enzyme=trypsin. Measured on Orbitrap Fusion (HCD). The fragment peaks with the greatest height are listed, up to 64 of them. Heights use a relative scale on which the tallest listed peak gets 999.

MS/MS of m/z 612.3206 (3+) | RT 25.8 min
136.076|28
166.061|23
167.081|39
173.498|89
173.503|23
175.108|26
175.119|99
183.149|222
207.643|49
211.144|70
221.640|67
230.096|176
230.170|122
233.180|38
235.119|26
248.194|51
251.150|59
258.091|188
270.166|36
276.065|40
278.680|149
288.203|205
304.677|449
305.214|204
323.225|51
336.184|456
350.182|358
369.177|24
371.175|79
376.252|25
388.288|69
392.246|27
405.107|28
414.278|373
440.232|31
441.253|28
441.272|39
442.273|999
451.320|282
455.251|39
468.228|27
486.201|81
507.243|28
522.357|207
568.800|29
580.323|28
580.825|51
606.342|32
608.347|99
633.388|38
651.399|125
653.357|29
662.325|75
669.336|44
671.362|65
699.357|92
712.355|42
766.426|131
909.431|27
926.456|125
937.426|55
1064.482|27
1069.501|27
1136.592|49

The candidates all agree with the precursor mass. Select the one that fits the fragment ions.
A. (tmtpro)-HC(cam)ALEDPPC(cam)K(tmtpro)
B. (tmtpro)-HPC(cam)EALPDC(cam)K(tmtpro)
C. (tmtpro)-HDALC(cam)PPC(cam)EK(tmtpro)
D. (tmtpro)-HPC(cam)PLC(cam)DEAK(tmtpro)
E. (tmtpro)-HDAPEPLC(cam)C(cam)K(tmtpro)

D ((tmtpro)-HPC(cam)PLC(cam)DEAK(tmtpro)).

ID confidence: very strong, 99%
Annotated peaks: 442.27 is b1, 414.28 is a1, 350.18 is b3^2+, 451.32 is y1, 183.15 is PL-28 internal, 522.36 is y2, 305.21 is whole tag, 258.09 is PC(cam) internal, 230.10 is PC(cam)-28 internal, 766.43 is y4, 926.46 is y5, 651.40 is y3, 699.36 is b3, 486.20 is PLC(cam)D internal, 371.18 is C(cam)PL internal, 211.14 is PL internal, 221.64 is b1^2+, 671.36 is a3, 1136.59 is y7, 276.07 is C(cam)D internal, 455.25 is b5^2+, 633.39 is y3-18, 270.17 is b2^2+, 568.80 is y7^2+, 405.11 is C(cam)DE internal, 909.43 is y5-17, 468.23 is PC(cam)PL internal